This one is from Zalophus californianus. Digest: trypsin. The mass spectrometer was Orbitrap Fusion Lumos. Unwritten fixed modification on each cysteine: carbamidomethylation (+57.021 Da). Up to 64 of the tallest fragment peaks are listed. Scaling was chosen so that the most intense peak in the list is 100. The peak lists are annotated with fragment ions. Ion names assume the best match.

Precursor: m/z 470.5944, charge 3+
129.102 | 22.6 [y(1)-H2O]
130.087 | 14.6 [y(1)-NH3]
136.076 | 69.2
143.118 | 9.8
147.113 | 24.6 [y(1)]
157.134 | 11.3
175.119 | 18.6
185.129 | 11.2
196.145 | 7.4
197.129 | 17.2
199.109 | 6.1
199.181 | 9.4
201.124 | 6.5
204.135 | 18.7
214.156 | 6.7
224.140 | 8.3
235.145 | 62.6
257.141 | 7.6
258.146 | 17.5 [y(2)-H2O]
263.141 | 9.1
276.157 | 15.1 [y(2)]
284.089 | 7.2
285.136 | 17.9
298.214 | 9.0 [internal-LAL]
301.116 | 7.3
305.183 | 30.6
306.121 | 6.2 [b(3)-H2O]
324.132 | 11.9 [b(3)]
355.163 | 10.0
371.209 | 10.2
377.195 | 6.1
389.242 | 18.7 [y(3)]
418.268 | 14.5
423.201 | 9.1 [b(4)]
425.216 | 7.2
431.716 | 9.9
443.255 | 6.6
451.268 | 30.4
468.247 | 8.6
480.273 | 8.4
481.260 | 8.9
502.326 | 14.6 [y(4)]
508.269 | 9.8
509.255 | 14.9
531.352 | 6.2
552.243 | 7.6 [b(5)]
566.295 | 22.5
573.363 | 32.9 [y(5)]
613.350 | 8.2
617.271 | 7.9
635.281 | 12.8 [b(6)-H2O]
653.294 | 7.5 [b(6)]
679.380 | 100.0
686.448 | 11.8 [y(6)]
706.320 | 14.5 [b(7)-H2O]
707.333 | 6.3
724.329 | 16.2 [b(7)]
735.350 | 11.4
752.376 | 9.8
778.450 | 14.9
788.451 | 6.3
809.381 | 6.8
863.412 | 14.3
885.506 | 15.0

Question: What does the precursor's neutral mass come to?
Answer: The calculation (m/z − 1.00728) × 3 returns 1408.761 Da.

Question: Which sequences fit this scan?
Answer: EGHVETALALLEK
Probability correct: 0.99
Next best: none
Probably co-isolated: QLFHPEQLITGK, charge 3, m/z 470.93; its peaks: 204.135 y(2), 305.183 y(3), 418.268 y(4), 531.352 y(5), 752.376 b(6), 788.451 y(7), 885.506 y(8)